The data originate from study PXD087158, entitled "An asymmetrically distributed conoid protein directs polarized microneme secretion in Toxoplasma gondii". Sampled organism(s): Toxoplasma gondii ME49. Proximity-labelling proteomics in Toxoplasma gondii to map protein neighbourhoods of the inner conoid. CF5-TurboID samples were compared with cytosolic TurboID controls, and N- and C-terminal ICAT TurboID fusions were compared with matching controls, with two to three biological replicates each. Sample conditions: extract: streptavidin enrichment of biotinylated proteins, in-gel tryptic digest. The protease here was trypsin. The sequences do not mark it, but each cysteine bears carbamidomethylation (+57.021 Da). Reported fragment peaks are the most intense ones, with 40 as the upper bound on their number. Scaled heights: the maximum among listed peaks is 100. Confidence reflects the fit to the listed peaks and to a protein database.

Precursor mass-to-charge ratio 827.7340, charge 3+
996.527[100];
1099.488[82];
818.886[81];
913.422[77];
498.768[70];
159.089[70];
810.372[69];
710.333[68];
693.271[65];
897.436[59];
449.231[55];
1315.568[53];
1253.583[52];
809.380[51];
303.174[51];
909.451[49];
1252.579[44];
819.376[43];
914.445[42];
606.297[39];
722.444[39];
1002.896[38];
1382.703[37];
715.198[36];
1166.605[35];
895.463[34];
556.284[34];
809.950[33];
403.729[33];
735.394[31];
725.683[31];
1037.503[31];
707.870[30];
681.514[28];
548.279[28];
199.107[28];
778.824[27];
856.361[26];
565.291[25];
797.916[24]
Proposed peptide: RLVEAPCAVVASEWGYSAQMEK (confidence 0.90)
Mods: only the fixed ones; Elemental formula: C108H169N29O34S2; Theoretical neutral mass: 2480.1828 Da; Share of listed intensity explained: 34%; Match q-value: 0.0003; Protein: Heat shock protein 90, putative (TGME49_244560, A0A125YHZ8); Taxon: Toxoplasma gondii; Precursor neutral mass: 2480.180 Da; Order not fixed by the main ion series: R1-A8, V10-A11, S12-E13, G15-S17, A18-K22
Interpreted peaks: 159.089 [Imm-W], 449.231 [b8++], 498.768 [b9++], 606.297 [y5+], 819.376 [y15-H2O++], 913.422 [y8+], 996.527 [b9+], 1099.488 [y9+], 1315.568 [y11+], 1382.703 [b13+]